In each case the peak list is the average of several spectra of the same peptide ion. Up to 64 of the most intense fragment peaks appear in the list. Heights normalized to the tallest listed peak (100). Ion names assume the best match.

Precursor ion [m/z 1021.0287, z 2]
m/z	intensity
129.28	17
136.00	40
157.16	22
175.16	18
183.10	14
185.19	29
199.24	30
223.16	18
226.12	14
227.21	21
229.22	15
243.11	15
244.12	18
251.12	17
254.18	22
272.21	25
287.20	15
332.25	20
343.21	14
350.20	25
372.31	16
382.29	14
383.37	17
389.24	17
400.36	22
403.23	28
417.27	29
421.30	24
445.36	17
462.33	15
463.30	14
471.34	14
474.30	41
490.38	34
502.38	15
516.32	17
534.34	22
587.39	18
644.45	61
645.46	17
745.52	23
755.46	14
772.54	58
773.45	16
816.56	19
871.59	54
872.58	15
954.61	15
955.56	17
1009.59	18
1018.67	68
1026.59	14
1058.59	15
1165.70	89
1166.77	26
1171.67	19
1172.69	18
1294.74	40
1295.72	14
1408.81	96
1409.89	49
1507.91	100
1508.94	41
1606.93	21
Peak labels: 175.16 [y1 +R] | 403.23 [y3 +NN] | 474.30 [y4 +A] | 587.39 [y5 +L] | 644.45 [y6 +G] | 772.54 [y7 +Q] | 871.59 [y8 +V] | 1018.67 [y9 +F] | 1165.70 [y10 +F] | 1294.74 [y11 +E] | 1408.81 [y12 +N] | 1507.91 [y13 +V] | 1606.93 [y14 +V] | 185.19 [b2 +AL] | 272.21 [b3 +S] | 534.34 [b5 +YV] | 755.46 [y7-NH3] | 254.18 [b3-H2O] | 417.27 [b4-H2O] | 516.32 [b5-H2O] | 244.12 [a3] | 157.16 [y1-H2O or a2] | 136.00 [Imm-Y] | 645.46 [y6 M+1] | 773.45 [y7 M+1] | 872.58 [y8 M+1] | 1166.77 [y10 M+1] | 1295.72 [y11 M+1] | 1409.89 [y12 M+1] | 1508.94 [y13 M+1]
Top candidate: ALSYVVNEFFVQGLANNR (confidence 99%)
Modifications: none; Molecular formula: C93H141N25O27; Cleavages seen: 15 of 17; Stretches of unproven order: A1-L2

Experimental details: Material from Zea mays was analysed. Acquired with HCD fragmentation. Fragment masses are of low resolution, good to about 0.5 m/z.